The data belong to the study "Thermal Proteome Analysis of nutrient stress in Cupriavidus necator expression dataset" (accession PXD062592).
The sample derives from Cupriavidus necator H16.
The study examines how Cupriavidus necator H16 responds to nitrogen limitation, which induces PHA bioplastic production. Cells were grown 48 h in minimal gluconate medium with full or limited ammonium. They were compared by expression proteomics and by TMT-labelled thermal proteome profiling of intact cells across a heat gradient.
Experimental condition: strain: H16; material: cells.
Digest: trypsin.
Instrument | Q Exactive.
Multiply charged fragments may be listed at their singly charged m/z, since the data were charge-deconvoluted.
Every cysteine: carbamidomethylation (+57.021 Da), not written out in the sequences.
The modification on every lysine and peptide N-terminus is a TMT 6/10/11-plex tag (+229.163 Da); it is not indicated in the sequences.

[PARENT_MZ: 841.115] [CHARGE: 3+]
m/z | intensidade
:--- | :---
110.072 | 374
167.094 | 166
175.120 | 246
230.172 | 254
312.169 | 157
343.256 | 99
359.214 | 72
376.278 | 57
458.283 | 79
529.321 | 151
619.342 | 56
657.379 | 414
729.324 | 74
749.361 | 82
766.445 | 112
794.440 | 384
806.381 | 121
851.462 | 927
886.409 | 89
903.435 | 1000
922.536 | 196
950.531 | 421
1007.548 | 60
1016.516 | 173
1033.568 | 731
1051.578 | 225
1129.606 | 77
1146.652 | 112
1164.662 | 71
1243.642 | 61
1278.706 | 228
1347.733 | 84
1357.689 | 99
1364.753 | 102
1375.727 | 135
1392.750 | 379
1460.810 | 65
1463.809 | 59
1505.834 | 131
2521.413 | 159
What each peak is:
110.07: imm H
175.12: y1
230.17: tag ion
359.21: b1
458.28: b2
529.32: b3
657.38: b4
749.36: y6
766.45: a5
794.44: b5
806.38: y7
851.46: b6
886.41: y8-NH3
903.44: y8
922.54: a7
950.53: b7
1016.52: y9
1033.57: b8-H2O
1051.58: b8
1129.61: y10
1146.65: b9-H2O
1164.66: b9
1243.64: y11
1278.71: b10
1357.69: y12
1364.75: a11
1375.73: b11-NH3
1392.75: b11
1505.83: b12
Best hit: EVAQHGVTINNLLPGPFNTDR
ID confidence: 0.99
Modifications: only the fixed ones; Formula: C108[13C]4H178N31[15N]O34; Bond coverage: 16 of 20; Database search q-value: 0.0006; From protein: Dehydrogenase with different specificities (Related to short-chain alcohol dehydrogenases) (H16_A0931, Q0KD44); Order not shown by the fragments: P16-D20